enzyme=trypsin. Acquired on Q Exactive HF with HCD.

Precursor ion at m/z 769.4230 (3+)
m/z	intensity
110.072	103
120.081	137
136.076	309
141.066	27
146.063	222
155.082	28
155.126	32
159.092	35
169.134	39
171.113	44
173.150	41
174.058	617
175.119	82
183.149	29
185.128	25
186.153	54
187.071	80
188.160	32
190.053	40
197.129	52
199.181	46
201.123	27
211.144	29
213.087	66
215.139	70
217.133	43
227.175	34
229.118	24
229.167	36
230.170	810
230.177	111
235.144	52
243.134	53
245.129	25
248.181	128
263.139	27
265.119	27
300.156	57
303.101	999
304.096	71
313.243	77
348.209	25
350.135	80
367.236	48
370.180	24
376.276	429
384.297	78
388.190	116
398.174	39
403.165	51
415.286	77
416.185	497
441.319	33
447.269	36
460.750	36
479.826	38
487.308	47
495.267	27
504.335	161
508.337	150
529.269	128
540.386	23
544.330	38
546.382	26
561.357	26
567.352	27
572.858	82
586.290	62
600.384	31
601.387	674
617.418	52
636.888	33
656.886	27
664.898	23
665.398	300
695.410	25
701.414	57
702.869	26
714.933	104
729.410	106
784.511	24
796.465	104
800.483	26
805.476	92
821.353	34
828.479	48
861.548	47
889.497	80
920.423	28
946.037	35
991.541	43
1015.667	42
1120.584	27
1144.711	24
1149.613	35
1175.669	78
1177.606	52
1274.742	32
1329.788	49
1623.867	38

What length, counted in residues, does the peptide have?
16 residues long.

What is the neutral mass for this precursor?
Using (m/z − 1.00728) × 3, the mass is 2305.247 Da.

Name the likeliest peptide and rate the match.
(ac)-MELLGEYVGQEGK(tmt)PQK(tmt)
ID confidence: high, 99%

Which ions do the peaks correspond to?
m/z 136.076: immonium Y
m/z 146.063: a1
m/z 171.113: int LG
m/z 174.058: b1
m/z 187.071: int GE
m/z 199.181: int LL-CO
m/z 215.139: int EL-CO
m/z 227.175: int LL
m/z 230.170: tag ion
m/z 235.144: int YV-CO
m/z 243.134: int EL
m/z 263.139: int YV
m/z 300.156: int LGE
m/z 303.101: b2
m/z 350.135: int GEY
m/z 376.276: y1
m/z 388.190: a3
m/z 398.174: b3-H2O
m/z 415.286: int GK(tmt)
m/z 416.185: b3
m/z 479.826: y4²⁺
m/z 487.308: y2-NH3
m/z 504.335: y2
m/z 508.337: y5²⁺
m/z 529.269: b4
m/z 544.330: int EGK(tmt)
m/z 572.858: y6²⁺
m/z 586.290: b5
m/z 601.387: y3
m/z 636.888: y7²⁺
m/z 656.886: y8-NH3²⁺
m/z 665.398: y8²⁺
m/z 714.933: y9²⁺
m/z 796.465: y10²⁺
m/z 889.497: y12²⁺
m/z 946.037: y13²⁺
m/z 1015.667: y5
m/z 1144.711: y6
m/z 1329.788: y8

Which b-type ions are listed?
b1, b2, b3, b4 and b5.